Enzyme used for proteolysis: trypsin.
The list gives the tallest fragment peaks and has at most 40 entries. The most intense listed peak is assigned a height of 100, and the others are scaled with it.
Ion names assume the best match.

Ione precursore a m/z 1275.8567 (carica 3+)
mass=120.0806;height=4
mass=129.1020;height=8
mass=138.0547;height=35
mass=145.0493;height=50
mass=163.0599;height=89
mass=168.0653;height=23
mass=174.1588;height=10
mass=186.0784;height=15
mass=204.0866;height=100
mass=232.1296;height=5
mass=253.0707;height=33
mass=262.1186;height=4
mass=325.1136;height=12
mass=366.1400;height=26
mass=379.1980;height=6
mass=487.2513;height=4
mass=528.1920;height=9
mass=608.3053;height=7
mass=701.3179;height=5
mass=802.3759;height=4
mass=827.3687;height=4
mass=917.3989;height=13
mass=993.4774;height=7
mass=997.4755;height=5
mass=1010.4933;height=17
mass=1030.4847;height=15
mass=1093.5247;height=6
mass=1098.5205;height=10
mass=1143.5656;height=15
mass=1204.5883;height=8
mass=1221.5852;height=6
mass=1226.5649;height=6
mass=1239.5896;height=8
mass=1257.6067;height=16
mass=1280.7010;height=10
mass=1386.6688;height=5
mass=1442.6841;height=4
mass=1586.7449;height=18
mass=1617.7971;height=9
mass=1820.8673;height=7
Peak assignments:
ion	m/z
y2	232.1296
y3	379.1980
y5	608.3053
b9	1010.4933
b11	1239.5896
b12	1386.6688
b9-NH3	993.4774
b10-H2O	1093.5247
b11-H2O	1221.5852
HexNAc fragment	138.0547
HexNAc-2H2O	168.0653
HexNAc-H2O	186.0784
HexNAc	204.0866
HexHexNAc	366.1400
Hex2HexNAc	528.1920
Y0	1617.7971
Y1	1820.8673
int(FN)	262.1186
imm. F	120.0806
Rank 1: AYTINSFNVTQFNV with an N-glycan of about 2206 Da, composition not settled, taking the precursor as the M+2 isotope peak (confidence 90%)
Observed mass: 3824.548 Da